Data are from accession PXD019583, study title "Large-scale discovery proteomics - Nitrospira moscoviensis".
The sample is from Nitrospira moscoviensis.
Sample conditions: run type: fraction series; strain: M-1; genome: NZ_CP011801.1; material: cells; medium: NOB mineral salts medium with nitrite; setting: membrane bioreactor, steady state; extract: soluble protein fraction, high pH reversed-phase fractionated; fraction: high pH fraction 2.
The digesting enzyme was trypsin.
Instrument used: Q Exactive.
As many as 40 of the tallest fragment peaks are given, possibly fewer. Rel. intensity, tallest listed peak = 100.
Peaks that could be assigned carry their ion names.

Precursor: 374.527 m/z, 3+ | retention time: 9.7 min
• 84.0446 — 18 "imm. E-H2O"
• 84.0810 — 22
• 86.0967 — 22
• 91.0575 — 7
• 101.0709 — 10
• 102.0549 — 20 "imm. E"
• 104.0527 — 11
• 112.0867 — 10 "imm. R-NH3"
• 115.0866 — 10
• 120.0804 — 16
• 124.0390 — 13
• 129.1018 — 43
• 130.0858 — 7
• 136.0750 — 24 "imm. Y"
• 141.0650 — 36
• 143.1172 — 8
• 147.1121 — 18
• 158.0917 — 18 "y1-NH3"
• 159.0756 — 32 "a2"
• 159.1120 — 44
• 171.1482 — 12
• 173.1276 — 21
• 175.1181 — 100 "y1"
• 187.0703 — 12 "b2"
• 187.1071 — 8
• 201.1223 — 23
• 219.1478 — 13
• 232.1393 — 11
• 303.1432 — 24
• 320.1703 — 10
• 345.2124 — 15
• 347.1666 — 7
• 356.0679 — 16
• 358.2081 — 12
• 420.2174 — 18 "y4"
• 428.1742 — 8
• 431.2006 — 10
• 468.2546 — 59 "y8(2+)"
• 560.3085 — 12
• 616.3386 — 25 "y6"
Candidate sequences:
1. GEYRPVGSTR | 90%
PTMs: none | Elemental formula: C47H76N16O16 | Theoretical neutral mass: 1120.5625 Da | Matched intensity: 42% | Bonds covered: 4 of 9 | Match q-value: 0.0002 | From protein: Transcriptional regulatory protein ZraR (zraR, A0A0K2GBJ1) | Measured neutral mass: 1120.559 Da